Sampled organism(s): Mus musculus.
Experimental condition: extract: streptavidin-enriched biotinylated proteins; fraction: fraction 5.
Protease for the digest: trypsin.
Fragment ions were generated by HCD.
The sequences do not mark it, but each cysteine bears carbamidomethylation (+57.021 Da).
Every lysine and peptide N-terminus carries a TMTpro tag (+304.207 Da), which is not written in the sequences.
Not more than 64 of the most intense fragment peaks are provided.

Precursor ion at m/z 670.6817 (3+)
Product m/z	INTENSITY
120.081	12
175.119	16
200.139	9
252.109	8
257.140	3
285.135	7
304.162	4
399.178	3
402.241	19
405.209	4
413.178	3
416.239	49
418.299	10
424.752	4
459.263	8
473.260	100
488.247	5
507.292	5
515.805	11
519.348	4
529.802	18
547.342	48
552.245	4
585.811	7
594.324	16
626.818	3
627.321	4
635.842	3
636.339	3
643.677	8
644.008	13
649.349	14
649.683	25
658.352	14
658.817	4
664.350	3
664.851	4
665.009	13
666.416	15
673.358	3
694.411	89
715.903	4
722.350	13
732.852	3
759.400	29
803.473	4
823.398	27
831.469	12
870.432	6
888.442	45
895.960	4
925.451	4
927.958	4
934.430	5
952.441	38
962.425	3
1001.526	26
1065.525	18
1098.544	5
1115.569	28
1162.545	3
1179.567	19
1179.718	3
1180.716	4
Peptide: LEFHNIETGIM[Oxidation]TER - confident, 99%
Molecular formula: C81[13C]7H141N21[15N]2O28S | Share of listed intensity explained: 87% | Bonds covered: 13 of 13 | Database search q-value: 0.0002 | Order not fixed by the main ion series: none
Ions assigned:
120.08	imm. F
175.12	y1
252.11	int(HN)
257.14	int(FH-CO)
285.14	int(FH)
304.16	y2
399.18	int(FHN)
405.21	y3
416.24	b4^2+
418.30	b1
473.26	b5^2+
488.25	y4-CH4SO
519.35	a2
529.80	b6^2+
547.34	b2
552.25	y4
585.81	b7-NH3^2+
594.32	b7^2+
626.82	y11-CH4SO^2+
627.32	y11-CH4SO^2+ isotope
635.84	b8-H2O^2+
636.34	b8-NH3^2+
649.35	precursor-CH4SO^3+
649.68	precursor-CH4SO^3+ isotope
658.35	y6-CH4SO
658.82	y11^2+
664.35	b9-H2O^2+
664.85	b9-H2O^2+ isotope
665.01	precursor-NH3^3+
666.42	a3
673.36	b9^2+
694.41	b3
722.35	y6
759.40	y7-CH4SO
803.47	a4
823.40	y7
831.47	b4
888.44	y8-CH4SO
934.43	y8-H2O
952.44	y8
1001.53	y9-CH4SO
1065.53	y9
1115.57	y10-CH4SO
1162.55	y10-NH3
1179.57	y10